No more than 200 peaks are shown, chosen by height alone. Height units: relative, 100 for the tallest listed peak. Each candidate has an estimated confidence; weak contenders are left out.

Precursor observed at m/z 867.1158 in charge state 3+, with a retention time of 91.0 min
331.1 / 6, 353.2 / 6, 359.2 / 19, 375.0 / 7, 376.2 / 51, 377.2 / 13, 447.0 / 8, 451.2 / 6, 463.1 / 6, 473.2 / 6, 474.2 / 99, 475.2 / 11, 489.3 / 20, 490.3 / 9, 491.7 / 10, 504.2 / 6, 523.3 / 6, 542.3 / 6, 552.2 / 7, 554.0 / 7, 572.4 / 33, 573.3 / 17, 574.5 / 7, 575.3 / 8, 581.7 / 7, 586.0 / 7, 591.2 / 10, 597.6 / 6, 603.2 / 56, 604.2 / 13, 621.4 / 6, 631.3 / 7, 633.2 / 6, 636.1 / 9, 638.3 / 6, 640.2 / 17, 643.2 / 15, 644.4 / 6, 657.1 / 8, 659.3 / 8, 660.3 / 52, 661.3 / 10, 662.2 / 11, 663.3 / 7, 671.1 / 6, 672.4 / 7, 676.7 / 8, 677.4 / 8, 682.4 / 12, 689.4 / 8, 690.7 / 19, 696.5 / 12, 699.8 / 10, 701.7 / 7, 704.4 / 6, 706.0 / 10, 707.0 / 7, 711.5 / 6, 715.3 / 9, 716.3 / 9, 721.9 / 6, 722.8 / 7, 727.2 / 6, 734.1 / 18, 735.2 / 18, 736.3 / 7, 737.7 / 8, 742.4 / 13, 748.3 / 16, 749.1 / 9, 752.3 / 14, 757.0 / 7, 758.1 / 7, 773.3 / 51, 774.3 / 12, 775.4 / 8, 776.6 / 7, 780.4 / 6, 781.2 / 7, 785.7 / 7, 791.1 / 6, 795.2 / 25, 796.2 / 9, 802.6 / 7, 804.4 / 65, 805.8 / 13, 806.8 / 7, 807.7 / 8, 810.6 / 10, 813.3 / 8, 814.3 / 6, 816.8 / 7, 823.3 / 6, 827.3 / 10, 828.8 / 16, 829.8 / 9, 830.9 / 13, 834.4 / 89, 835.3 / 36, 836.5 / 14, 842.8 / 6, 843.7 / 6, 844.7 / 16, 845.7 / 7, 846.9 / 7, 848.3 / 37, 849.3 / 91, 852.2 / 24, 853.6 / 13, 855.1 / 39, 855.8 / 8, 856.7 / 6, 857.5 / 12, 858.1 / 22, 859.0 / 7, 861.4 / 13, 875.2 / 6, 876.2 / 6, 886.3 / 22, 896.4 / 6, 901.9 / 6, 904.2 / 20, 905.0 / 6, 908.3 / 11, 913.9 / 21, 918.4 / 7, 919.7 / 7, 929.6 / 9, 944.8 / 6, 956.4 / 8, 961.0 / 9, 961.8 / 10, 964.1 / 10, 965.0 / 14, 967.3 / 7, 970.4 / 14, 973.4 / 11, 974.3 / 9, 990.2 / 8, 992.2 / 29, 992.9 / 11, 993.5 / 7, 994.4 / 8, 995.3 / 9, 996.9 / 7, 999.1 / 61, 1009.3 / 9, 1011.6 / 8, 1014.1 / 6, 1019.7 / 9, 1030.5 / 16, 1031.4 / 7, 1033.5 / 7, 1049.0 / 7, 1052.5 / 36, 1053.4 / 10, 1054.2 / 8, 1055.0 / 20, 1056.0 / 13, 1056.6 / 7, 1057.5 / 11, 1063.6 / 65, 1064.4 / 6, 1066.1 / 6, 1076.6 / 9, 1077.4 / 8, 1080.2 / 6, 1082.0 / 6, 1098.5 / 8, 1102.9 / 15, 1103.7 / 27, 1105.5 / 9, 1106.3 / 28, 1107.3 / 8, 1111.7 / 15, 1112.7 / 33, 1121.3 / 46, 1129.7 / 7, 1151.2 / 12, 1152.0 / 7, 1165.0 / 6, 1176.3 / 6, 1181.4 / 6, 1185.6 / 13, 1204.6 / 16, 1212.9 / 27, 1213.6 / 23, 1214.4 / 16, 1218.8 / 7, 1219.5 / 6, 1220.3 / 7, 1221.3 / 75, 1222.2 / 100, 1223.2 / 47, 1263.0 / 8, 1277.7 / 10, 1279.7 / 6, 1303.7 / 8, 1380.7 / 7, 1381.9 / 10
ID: not identified

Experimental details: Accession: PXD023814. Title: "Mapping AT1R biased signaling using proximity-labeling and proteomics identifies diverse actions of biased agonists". Derived from Homo sapiens. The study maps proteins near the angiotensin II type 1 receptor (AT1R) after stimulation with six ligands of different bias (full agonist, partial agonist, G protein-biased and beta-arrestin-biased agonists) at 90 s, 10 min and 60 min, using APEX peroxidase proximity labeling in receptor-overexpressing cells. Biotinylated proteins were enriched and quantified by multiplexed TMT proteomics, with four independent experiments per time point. Sample details: material: cells (streptavidin-enriched proximity-labeled proteins); genotype: doxycycline-inducible AT1R-APEX overexpression; extract: biotin-streptavidin enrichment; method: TMT multiplexed labeling, Orbitrap. The digest was prepared with trypsin. The peptide ions were fragmented by CID. MS2 resolution: low (0.5 m/z tolerance).